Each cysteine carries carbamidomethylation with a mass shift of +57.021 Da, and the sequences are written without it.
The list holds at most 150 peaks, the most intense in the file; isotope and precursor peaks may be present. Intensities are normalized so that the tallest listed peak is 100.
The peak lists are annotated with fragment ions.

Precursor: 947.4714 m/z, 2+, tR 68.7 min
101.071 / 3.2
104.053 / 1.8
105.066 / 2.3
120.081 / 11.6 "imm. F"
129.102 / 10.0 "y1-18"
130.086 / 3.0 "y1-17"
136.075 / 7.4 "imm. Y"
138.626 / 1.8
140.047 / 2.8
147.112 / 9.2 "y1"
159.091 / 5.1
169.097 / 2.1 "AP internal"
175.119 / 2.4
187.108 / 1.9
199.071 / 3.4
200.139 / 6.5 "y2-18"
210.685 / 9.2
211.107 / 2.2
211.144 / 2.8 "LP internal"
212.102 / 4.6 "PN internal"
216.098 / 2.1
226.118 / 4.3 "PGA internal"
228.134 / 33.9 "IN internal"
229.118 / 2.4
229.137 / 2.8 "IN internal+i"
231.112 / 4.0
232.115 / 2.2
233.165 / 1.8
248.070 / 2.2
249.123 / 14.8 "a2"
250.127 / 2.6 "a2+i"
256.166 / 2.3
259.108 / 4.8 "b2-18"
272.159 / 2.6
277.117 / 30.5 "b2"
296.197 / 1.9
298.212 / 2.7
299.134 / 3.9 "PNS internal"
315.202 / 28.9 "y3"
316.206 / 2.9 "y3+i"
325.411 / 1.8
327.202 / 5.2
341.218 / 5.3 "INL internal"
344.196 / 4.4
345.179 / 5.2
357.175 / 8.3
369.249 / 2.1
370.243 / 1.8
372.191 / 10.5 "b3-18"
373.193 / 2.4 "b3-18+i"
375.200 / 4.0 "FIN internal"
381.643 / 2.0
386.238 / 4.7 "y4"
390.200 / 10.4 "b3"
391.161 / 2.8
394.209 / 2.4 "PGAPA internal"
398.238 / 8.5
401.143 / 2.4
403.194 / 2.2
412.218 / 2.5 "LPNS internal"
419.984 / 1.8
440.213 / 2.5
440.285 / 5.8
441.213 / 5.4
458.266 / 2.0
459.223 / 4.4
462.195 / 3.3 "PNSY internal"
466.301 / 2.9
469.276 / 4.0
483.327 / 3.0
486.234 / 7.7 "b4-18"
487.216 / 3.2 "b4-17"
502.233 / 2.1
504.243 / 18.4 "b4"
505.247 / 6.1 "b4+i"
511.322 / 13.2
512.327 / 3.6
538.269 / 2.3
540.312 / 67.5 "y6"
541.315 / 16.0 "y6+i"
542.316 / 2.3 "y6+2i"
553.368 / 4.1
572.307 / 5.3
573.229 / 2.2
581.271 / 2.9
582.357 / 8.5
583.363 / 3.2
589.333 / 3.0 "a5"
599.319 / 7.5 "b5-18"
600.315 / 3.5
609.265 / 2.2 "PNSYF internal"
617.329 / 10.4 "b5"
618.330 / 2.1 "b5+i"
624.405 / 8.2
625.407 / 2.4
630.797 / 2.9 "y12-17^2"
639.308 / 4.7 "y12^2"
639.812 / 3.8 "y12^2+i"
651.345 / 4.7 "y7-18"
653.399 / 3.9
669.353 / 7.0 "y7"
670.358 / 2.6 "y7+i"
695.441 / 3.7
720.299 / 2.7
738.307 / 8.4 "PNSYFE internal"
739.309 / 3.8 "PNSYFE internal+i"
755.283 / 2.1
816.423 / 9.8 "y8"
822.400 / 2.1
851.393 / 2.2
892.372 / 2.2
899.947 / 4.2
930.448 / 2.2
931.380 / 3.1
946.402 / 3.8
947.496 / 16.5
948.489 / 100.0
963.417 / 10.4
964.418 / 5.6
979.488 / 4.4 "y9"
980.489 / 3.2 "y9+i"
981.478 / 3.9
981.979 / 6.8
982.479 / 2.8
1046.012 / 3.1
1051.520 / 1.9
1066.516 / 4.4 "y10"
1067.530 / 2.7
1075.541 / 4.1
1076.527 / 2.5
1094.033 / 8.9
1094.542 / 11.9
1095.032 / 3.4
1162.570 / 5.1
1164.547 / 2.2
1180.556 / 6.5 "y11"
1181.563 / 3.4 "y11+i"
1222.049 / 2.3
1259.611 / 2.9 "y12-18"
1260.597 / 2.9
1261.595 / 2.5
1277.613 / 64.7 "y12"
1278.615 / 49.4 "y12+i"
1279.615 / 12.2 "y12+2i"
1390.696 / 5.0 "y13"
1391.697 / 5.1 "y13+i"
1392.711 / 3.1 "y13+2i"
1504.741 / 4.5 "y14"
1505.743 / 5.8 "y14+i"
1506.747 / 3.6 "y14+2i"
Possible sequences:
  EFINLPNSYFEPGAPAK (secure, 99%)
PTMs: none; Chemical formula: C89H128N20O26; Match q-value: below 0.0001; Observed mass: 1892.928 Da; Stretches of unproven order: E1-F2, P12-G13, P15-A16

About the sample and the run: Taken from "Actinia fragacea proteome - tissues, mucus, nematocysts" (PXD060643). Species of origin: Actinia fragacea. Digestion: trypsin. The measurements were made on Q Exactive HF.